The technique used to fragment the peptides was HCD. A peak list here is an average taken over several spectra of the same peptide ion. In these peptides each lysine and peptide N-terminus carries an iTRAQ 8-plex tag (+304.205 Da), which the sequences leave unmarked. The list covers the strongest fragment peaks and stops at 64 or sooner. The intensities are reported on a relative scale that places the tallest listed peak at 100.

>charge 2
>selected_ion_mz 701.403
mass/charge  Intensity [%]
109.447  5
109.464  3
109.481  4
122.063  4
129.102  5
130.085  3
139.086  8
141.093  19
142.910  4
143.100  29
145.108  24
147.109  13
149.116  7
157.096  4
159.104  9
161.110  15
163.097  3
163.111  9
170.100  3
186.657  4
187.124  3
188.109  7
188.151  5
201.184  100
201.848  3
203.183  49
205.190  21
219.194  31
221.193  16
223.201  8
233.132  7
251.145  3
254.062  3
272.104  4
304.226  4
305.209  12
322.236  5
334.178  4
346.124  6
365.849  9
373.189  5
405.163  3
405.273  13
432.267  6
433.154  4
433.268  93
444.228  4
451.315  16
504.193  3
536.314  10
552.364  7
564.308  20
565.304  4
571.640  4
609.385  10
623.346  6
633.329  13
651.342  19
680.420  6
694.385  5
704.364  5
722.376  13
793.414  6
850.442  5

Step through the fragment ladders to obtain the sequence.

With m/z 701.403 and charge 2+, the precursor has a neutral mass of 1400.791 Da.

y ladder as read from the C-terminus, with water plus a proton (19.018) as the base:
y1 451.315: +432.297 = K(+304.21)
y2 552.364: +101.049 = T
y3 609.385: +57.021 = G
y4 680.420: +71.035 = A
From the final y ion to the full peptide (MH+): 721.38 = an open gap

b ladder (N-terminus first), start = proton (1.007):
b1 433.268: +432.261 = Q with the terminal +304.21
b2 564.308: +131.040 = M
b3 651.342: +87.034 = S
b4 722.376: +71.034 = A
b5 793.414: +71.038 = A
b6 850.442: +57.028 = G
Last b ion to whole peptide (MH+, less water): 533.35 = perhaps K(+304.21) + T (order unknown)

The spectrum is assigned to QMSAAGTK, calculated mass 1400.791 Da.

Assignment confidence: 99%
Annotated peaks:
305.209,whole tag
405.273,a1
433.268,b1
451.315,y1
536.314,a2
552.364,y2
564.308,b2
565.304,b2 isotope
609.385,y3
623.346,a3
633.329,b3-H2O
651.342,b3
680.420,y4
694.385,a4
704.364,b4-H2O
722.376,b4
793.414,b5
850.442,b6